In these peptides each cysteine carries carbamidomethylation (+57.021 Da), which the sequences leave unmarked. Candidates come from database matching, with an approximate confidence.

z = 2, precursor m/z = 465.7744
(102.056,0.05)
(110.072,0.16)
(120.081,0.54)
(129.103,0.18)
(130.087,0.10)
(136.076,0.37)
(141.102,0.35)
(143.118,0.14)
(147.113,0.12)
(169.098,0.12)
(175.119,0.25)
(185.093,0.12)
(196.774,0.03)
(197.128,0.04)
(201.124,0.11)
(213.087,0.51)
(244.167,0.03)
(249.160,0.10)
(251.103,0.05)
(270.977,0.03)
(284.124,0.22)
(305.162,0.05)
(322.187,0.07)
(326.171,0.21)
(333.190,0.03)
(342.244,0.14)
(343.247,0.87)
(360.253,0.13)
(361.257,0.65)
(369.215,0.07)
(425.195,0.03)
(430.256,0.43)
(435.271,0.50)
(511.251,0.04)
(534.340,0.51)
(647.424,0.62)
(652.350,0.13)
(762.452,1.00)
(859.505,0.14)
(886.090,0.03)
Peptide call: APN[+0.9840]LVLFR (almost certain)
PTMs: deamidation on N3
Calculated mass: 929.5335 Da
Error: +0.9 ppm
Intensity explained: 61%
Bonds covered: 7 of 7
Ion assignments:
mz,ion
120.081,imm F
141.102,a2
169.098,b2
175.119,y1
185.093,PN[+0.9840]-CO internal
213.087,PN[+0.9840] internal
284.124,b3
305.162,y2-NH3
322.187,y2
326.171,PN[+0.9840]L internal
430.256,y7++
435.271,y3
534.340,y4
647.424,y5
762.452,y6
859.505,y7

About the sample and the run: The sample was sourced from Homo sapiens. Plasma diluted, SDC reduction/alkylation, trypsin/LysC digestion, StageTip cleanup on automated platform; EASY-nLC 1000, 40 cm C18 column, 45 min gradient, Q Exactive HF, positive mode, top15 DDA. Sample details: material: blood plasma; clinical group: obesity; extract: undepleted plasma digest. The technique used to fragment the peptides was HCD.